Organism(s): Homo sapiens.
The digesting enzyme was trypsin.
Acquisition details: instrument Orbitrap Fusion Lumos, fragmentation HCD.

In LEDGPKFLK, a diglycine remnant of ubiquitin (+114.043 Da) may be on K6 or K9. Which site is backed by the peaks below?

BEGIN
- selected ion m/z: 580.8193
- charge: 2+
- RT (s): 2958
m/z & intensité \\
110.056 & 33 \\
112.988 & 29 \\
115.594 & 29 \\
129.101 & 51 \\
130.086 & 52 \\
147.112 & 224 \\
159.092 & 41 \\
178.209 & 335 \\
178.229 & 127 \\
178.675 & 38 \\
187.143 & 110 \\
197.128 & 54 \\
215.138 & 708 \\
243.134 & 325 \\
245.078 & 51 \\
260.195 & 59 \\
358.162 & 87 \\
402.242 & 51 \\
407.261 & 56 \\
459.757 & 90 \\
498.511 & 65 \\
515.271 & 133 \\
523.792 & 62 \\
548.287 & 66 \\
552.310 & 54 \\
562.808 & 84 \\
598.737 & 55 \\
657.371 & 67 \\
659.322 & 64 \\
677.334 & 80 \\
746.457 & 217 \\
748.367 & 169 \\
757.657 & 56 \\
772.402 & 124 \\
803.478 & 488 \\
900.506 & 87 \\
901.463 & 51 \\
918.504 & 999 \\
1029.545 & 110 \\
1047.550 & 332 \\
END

Looking at y1 at 147.112, y2 at 260.195 and y3 at 407.261, the match is with K6, not with K9. K6 carries the modification: LEDGPK(gg)FLK.

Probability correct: 0.99
Assignments: 129.101 -> y1-H2O | 130.086 -> y1-NH3 | 147.112 -> y1 | 215.138 -> a2 | 243.134 -> b2 | 245.078 -> ED internal | 260.195 -> y2 | 358.162 -> b3 | 402.242 -> y6^2 | 407.261 -> y3 | 459.757 -> y7^2 | 515.271 -> y8-H2O^2 | 746.457 -> y5 | 803.478 -> y6 | 918.504 -> y7 | 1029.545 -> y8-H2O | 1047.550 -> y8